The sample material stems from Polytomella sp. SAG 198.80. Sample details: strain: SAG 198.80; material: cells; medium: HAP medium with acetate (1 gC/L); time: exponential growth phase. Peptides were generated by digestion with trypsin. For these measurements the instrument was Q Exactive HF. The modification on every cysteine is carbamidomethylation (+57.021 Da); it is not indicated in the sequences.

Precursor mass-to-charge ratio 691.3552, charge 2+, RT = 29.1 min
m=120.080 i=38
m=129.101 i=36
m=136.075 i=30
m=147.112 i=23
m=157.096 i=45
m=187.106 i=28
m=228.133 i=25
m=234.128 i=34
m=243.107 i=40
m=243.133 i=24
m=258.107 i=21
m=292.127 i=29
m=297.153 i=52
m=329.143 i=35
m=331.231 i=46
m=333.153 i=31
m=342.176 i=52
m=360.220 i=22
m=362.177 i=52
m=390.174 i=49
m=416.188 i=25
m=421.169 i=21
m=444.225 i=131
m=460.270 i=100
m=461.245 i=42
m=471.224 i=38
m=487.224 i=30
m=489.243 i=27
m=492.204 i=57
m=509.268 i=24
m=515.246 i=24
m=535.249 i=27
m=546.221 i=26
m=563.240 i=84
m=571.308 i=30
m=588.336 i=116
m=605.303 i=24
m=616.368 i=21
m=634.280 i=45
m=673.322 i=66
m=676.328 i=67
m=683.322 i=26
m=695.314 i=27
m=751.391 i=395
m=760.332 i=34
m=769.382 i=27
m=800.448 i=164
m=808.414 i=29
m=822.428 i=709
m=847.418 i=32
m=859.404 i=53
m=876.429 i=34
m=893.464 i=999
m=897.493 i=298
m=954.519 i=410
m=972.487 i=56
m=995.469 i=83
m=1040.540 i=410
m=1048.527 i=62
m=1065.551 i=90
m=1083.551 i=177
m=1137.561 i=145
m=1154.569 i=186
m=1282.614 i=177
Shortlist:
1. VGANFAAYQEALK, probability 99%
Mods: none
Chemical formula: C63H96N16O19
Explained intensity: 63%
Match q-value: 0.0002
Source protein: diaminopimelate decarboxylase (PPAR00522_LOCUS563, A0A7S0UMD3)
Position in protein: 89-101
Order not fixed by the main ion series: A11-L12
Interpreted peaks:
m=120.080 i=38 [immonium F]
m=129.101 i=36 [a2+]
m=136.075 i=30 [immonium Y]
m=147.112 i=23 [y1+]
m=157.096 i=45 [b2+]
m=187.106 i=28 [unassigned]
m=228.133 i=25 [b3+]
m=234.128 i=34 [unassigned]
m=243.107 i=40 [internal-GAN]
m=243.133 i=24 [unassigned]
m=258.107 i=21 [internal-QE]
m=292.127 i=29 [internal-YQ]
m=297.153 i=52 [unassigned]
m=329.143 i=35 [internal-QEA]
m=331.231 i=46 [y3+]
m=333.153 i=31 [internal-ANF]
m=342.176 i=52 [b4+]
m=360.220 i=22 [unassigned]
m=362.177 i=52 [unassigned]
m=390.174 i=49 [internal-GANF]
m=416.188 i=25 [unassigned]
m=421.169 i=21 [internal-YQE]
m=444.225 i=131 [unassigned]
m=460.270 i=100 [y4+]
m=461.245 i=42 [a5+]
m=471.224 i=38 [b5-H2O+]
m=487.224 i=30 [unassigned]
m=489.243 i=27 [b5+]
m=492.204 i=57 [internal-AYQE]
m=509.268 i=24 [unassigned]
m=515.246 i=24 [unassigned]
m=535.249 i=27 [unassigned]
m=546.221 i=26 [unassigned]
m=563.240 i=84 [unassigned]
m=571.308 i=30 [y5-NH3+]
m=588.336 i=116 [y5+]
m=605.303 i=24 [unassigned]
m=616.368 i=21 [unassigned]
m=634.280 i=45 [unassigned]
m=673.322 i=66 [unassigned]
m=676.328 i=67 [unassigned]
m=683.322 i=26 [unassigned]
m=695.314 i=27 [unassigned]
m=751.391 i=395 [y6+]
m=760.332 i=34 [unassigned]
m=769.382 i=27 [unassigned]
m=800.448 i=164 [unassigned]
m=808.414 i=29 [unassigned]
m=822.428 i=709 [y7+]
m=847.418 i=32 [unassigned]
m=859.404 i=53 [unassigned]
m=876.429 i=34 [y8-NH3+]
m=893.464 i=999 [y8+]
m=897.493 i=298 [unassigned]
m=954.519 i=410 [unassigned]
m=972.487 i=56 [unassigned]
m=995.469 i=83 [unassigned]
m=1040.540 i=410 [y9+]
m=1048.527 i=62 [unassigned]
m=1065.551 i=90 [unassigned]
m=1083.551 i=177 [unassigned]
m=1137.561 i=145 [y10-NH3+]
m=1154.569 i=186 [y10+]
m=1282.614 i=177 [y12+]